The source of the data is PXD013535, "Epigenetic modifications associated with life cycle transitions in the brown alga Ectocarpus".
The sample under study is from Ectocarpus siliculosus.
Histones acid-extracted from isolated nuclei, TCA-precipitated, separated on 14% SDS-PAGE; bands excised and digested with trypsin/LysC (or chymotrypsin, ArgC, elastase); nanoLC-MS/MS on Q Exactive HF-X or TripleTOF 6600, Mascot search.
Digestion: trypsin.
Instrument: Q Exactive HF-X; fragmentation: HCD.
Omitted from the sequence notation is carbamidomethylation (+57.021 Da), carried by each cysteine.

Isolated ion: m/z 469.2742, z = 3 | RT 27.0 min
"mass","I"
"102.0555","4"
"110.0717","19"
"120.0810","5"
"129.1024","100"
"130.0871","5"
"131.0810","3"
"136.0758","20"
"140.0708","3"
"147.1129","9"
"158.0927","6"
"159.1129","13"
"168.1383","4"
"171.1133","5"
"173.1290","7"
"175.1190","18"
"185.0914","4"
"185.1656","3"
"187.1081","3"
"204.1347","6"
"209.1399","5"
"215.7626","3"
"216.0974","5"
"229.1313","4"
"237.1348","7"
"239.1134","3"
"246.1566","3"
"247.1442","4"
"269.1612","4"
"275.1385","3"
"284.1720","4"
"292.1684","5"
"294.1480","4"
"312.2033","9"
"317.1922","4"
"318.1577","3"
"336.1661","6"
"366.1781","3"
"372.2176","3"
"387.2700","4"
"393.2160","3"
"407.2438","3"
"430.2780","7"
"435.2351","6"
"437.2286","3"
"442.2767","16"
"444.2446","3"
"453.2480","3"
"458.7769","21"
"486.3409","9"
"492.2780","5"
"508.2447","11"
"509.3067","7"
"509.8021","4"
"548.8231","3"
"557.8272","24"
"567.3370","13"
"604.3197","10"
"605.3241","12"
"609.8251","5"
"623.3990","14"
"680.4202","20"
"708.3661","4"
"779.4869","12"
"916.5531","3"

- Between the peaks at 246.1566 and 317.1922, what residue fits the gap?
  The peaks are 71.0356 apart, matching alanine (A) with residue mass 71.0371.

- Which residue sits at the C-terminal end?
  Arginine, written R.

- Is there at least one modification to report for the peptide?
  No modifications to list.

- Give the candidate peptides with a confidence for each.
  YKPTHVIHLAAR
Certainty: 98%

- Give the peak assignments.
  110.0717 (imm. H); 136.0758 (imm. Y); 158.0927 (y1-NH3+); 175.1190 (y1+); 229.1313 (y2-NH3+); 246.1566 (y2+); 275.1385 (b2-NH3+); 284.1720 (y5++); 292.1684 (b2+); 317.1922 (y3+); 318.1577 (int. PTH-H2O); 336.1661 (int. PTH); 430.2780 (y4+); 435.2351 (int. PTHV); 458.7769 (y8++); 509.3067 (y9++); 548.8231 (y10-H2O++); 557.8272 (y10++); 567.3370 (y5+); 680.4202 (y6+); 779.4869 (y7+); 916.5531 (y8+)

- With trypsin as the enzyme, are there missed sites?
  No missed cleavages.